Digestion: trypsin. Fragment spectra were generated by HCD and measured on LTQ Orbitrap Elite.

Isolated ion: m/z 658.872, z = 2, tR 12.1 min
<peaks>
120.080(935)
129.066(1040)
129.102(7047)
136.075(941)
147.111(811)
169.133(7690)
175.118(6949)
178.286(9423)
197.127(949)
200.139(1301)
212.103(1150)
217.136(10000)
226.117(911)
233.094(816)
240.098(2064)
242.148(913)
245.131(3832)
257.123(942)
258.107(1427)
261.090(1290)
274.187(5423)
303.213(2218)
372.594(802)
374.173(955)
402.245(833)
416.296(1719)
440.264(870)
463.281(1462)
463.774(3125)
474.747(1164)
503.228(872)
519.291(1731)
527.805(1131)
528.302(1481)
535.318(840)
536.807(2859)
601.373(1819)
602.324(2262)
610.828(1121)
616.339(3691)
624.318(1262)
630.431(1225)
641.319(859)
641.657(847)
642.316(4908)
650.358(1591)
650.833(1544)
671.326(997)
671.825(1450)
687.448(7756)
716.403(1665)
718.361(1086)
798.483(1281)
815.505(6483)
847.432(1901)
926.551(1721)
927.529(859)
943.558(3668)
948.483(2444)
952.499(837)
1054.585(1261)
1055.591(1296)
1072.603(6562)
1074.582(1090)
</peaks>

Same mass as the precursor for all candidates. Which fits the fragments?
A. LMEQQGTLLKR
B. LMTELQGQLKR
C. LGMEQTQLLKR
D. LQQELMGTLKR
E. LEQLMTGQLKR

A
Compare the matched b and y ions: 12 for A, 8 for B, 4 for C, 5 for D and 5 for E.

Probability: 99%
Fragment annotation: [(175.118, "y1"), (217.136, "a2"), (233.094, "ME-28 internal"), (240.098, "EQ-18 internal"), (245.131, "b2"), (257.123, "QQ internal"), (258.107, "EQ internal"), (261.090, "ME internal"), (303.213, "y2"), (374.173, "b3"), (416.296, "y3"), (463.281, "y8-18^2"), (463.774, "y8-17^2"), (527.805, "y9-18^2"), (528.302, "y9-18^2 iso1"), (536.807, "y9^2"), (602.324, "y10^2"), (630.431, "y5"), (650.358, "prec-17^2"), (687.448, "y6"), (798.483, "y7-17"), (815.505, "y7"), (943.558, "y8"), (1072.603, "y9")]